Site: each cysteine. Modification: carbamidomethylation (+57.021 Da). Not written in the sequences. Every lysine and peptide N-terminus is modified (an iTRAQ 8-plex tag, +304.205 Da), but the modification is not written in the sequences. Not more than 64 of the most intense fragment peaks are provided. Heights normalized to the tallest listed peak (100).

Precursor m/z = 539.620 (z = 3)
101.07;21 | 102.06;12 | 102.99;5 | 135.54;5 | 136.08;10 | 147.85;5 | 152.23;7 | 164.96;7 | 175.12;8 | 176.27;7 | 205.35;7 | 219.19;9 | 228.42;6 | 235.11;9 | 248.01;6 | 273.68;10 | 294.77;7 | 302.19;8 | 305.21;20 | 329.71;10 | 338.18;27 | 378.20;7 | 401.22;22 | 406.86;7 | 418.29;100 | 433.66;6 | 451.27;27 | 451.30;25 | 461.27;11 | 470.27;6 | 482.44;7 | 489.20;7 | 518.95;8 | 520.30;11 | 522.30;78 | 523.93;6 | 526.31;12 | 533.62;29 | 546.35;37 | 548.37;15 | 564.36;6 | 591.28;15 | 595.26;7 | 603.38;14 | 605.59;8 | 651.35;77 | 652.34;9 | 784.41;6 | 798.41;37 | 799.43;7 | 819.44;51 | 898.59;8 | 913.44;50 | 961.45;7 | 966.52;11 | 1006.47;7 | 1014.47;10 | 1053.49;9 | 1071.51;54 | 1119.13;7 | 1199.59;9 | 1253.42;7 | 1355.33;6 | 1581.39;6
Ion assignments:
* 101.07 = Q immonium
* 102.06 = E immonium
* 136.08 = Y immonium
* 175.12 = y1
* 305.21 = cleaved tag
* 338.18 = y2
* 418.29 = b1
* 451.27 = y3
* 522.30 = y4
* 533.62 = parent-H2O+++
* 546.35 = b2
* 591.28 = y10-H2O++
* 603.38 = b3
* 651.35 = y5
* 798.41 = y6
* 819.44 = b5
* 913.44 = y7
* 966.52 = b6
* 1053.49 = y9-H2O
* 1071.51 = y9
First choice: IQGTDFEALYR
Probability correct: 99%
Molecular formula: C66[13C]7H113N18[15N]O22 | Monoisotopic mass: 1615.8513 Da | Share of listed intensity explained: 65% | Backbone bonds with an ion: 10 of 10 | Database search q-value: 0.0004 | From protein: glutamate synthase (ferredoxin) (GltX, B7GAZ5) | Protein positions: 853-863 | Taxon: Phaeodactylum tricornutum | Observed mass: 1615.838 Da | Order not shown by the fragments: none

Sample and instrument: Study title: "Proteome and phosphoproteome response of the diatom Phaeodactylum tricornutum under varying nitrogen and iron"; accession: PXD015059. Sample from Phaeodactylum tricornutum. The diatom Phaeodactylum tricornutum was grown under varying iron levels over a diel cycle, or under short-term nitrogen changes with different nitrogen sources. The proteome and phosphoproteome were profiled with iTRAQ labelling to find phosphorylation changes tied to nutrient status. Recorded for this sample: material: cells. Protease: trypsin. Spectra from LTQ Orbitrap Velos.